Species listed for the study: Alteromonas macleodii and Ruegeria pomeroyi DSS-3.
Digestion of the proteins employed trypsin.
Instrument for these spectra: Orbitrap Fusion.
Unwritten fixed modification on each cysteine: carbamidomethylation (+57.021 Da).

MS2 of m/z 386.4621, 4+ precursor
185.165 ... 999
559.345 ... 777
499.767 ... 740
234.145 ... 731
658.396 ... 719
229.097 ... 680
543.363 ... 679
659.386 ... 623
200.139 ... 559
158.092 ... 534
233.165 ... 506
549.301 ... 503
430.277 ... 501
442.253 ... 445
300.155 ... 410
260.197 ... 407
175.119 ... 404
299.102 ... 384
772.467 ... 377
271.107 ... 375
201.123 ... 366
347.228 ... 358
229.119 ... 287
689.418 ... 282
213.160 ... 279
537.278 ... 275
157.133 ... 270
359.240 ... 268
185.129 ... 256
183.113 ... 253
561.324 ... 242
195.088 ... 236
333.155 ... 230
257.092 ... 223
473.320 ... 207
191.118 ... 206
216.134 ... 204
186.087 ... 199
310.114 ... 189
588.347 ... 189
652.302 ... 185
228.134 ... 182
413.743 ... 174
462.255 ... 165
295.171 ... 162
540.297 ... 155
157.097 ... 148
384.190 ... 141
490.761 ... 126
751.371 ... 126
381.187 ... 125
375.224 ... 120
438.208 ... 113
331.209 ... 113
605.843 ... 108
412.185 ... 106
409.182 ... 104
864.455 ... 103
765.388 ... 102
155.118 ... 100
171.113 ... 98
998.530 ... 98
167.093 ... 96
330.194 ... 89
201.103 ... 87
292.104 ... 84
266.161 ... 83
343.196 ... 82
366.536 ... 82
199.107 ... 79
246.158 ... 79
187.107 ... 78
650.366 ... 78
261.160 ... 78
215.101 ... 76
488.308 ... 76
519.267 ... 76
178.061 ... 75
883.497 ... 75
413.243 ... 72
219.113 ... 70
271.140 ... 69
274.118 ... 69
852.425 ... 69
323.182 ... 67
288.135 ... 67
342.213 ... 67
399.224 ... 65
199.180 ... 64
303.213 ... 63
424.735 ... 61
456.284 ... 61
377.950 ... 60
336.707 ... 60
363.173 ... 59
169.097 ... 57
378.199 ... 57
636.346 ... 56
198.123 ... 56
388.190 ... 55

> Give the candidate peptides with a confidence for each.
NAFIVDGHKVDISK
Assignment confidence: 0.99

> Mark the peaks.
- 234.145: y2
- 347.228: y3
- 462.255: y4
- 561.324: y5
- 689.418: y6
- 413.743: y7 2+
- 883.497: y8
- 442.253: y8 2+
- 295.171: y8 3+
- 998.530: y9
- 499.767: y9 2+
- 549.301: y10 2+
- 366.536: y10 3+
- 605.843: y11 2+
- 186.087: b2
- 333.155: b3
- 216.134: y2-H2O
- 490.761: y9-H2O 2+
- 540.297: y10-H2O 2+
- 158.092: a2
- 310.114: int(DGH)
- 323.182: int(GHK)
- 343.196: int(KVD)
- 409.182: int(VDGH)
- 438.208: int(DGHK)
- 456.284: int(KVDI)

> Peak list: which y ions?
y2, y3, y4, y5, y6, y7, y8, y9, y10 and y11.

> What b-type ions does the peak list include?
b2 and b3.

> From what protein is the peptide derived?
Polyhydroxyalkanoate depolymerase, intracellular (phaZ, Q5LTW9, Ruegeria pomeroyi), residues 324 to 337.